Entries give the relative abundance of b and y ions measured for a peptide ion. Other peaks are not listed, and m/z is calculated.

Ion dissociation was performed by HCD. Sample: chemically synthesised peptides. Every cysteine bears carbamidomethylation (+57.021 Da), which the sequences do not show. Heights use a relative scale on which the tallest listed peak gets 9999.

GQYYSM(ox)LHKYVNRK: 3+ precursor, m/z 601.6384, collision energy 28
• 944.54 | 1000 "y7"
• 809.41 | 9999 "y12 2+"
• 807.48 | 400 "y6"
• 727.88 | 5698 "y11 2+"
• 679.39 | 700 "y5"
• 646.35 | 3401 "y10 2+"
• 602.83 | 400 "y9 2+"
• 529.32 | 300 "y8 2+"
• 516.33 | 300 "y4"
• 472.77 | 300 "y7 2+"
• 417.26 | 200 "y3"
• 404.25 | 300 "y6 2+"
• 349.15 | 900 "b3"
• 186.09 | 5200 "b2"
• 147.11 | 500 "y1"

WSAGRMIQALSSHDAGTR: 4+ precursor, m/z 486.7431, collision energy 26
• 943.46 | 100 "y9"
• 830.38 | 900 "y8"
• 802.40 | 100 "b7"
• 743.34 | 500 "y7"
• 656.31 | 500 "y6"
• 628.32 | 200 "y12 2+"
• 590.62 | 300 "b17 3+"
• 586.63 | 9999 "y17 3+"
• 571.78 | 800 "y11 2+"
• 558.28 | 2700 "b5"
• 557.62 | 6098 "y16 3+"
• 533.94 | 1600 "y15 3+"
• 519.25 | 1300 "y5"
• 507.75 | 1700 "y10 2+"
• 472.23 | 1100 "y9 2+"
• 415.69 | 900 "y8 2+"
• 404.23 | 1000 "y4"
• 381.52 | 100 "y11 3+"
• 372.18 | 300 "y7 2+"
• 333.19 | 300 "y3"
• 328.66 | 800 "y6 2+"
• 274.12 | 600 "b2"
• 175.12 | 200 "y1"

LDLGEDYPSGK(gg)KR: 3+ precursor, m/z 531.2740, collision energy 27
• 1250.61 | 100 "y10"
• 1064.55 | 300 "y8"
• 949.52 | 700 "y7"
• 786.46 | 4099 "y6"
• 739.87 | 6899 "y12 2+"
• 689.41 | 600 "y5"
• 682.35 | 9701 "y11 2+"
• 625.81 | 9999 "y10 2+"
• 602.37 | 200 "y4"
• 597.30 | 1999 "y9 2+"
• 532.78 | 1700 "y8 2+"
• 475.26 | 2300 "y7 2+"
• 393.73 | 1600 "y6 2+"
• 342.20 | 300 "b3"
• 229.12 | 3401 "b2"
• 175.12 | 300 "y1"

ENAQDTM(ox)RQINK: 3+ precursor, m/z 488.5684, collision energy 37
• 1021.51 | 1273 "y8"
• 906.48 | 727 "y7"
• 805.43 | 364 "y6"
• 658.40 | 1455 "y5"
• 610.81 | 2181 "y10 2+"
• 575.29 | 2363 "y9 2+"
• 511.26 | 5820 "y8 2+"
• 453.74 | 4362 "y7 2+"
• 403.22 | 909 "y6 2+"
• 374.24 | 1273 "y3"
• 329.70 | 909 "y5 2+"
• 315.13 | 1455 "b3"
• 261.16 | 9999 "y2"
• 244.09 | 3091 "b2"
• 147.11 | 6362 "y1"